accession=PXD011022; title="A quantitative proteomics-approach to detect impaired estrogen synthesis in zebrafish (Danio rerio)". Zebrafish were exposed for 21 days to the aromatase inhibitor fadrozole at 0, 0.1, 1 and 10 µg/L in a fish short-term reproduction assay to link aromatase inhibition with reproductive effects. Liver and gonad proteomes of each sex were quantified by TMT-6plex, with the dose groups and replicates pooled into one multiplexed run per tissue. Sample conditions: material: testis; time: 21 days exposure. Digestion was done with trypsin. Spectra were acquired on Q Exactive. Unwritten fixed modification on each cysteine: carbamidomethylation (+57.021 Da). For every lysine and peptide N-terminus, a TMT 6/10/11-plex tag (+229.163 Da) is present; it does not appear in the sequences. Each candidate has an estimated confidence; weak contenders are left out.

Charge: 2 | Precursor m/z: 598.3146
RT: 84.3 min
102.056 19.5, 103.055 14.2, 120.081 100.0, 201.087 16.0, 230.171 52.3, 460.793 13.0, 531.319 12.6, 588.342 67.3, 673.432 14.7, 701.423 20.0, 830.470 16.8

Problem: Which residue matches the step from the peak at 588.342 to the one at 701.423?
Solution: The match is leucine or isoleucine (L/I): gap 113.081, residue mass 113.084.

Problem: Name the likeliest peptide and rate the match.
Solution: {"MGLGLEFEA": "99%"}

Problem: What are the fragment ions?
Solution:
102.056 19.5 E immonium, 103.055 14.2 ?, 120.081 100.0 F immonium, 201.087 16.0 y2-18, 230.171 52.3 intact tag, 460.793 13.0 ?, 531.319 12.6 b3, 588.342 67.3 b4, 673.432 14.7 ?, 701.423 20.0 b5, 830.470 16.8 b6

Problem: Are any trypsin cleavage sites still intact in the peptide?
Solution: None were missed.